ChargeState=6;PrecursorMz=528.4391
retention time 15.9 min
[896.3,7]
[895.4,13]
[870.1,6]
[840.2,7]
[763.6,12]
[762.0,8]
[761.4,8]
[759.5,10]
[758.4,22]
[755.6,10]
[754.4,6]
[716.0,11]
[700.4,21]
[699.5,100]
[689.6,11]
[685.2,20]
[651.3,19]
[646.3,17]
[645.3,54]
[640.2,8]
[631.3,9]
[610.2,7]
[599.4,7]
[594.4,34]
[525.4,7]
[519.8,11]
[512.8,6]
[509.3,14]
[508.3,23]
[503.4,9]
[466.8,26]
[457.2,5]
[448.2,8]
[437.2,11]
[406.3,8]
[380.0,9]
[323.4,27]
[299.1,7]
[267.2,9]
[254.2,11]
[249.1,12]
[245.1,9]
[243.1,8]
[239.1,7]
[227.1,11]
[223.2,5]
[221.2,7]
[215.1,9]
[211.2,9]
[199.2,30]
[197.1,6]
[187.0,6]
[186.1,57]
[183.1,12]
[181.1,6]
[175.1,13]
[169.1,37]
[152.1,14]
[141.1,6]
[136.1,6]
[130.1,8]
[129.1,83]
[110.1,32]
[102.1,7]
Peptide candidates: {"GQLIEDVEHTFEEIKPLYEHLHAYVR": "99%"}
Error: -0.7 ppm | Intensity explained: 51% | Bonds covered: 14 of 25 | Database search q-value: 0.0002 | Precursor neutral mass: 3164.591 Da | Stretches of unproven order: G1-Q2, I4-E8, T10-I14, P16-L17, Y24-V25
Matched peaks: 110.1: Imm-H; 136.1: Imm-Y; 169.1: b2-NH3; 175.1: y1; 186.1: b2; 299.1: b3; 323.4: y5++; 380.0: y6++; 437.2: y3; 448.2: y7++; 508.3: y4; 512.8: y8++; 594.4: y9++; 645.3: y5; 646.3: y5 isotope; 699.5: y11++; 716.0: y17+++; 758.4: y6; 759.5: y6 isotope; 761.4: y18+++; 763.6: y12++; 895.4: y7; 896.3: y7 isotope

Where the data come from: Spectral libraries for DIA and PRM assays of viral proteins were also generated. Proteins were subjected to digestion with trypsin. Mass spectrometer: Orbitrap Fusion Lumos. Fragments were measured at unit resolution, so match them within 0.5 m/z.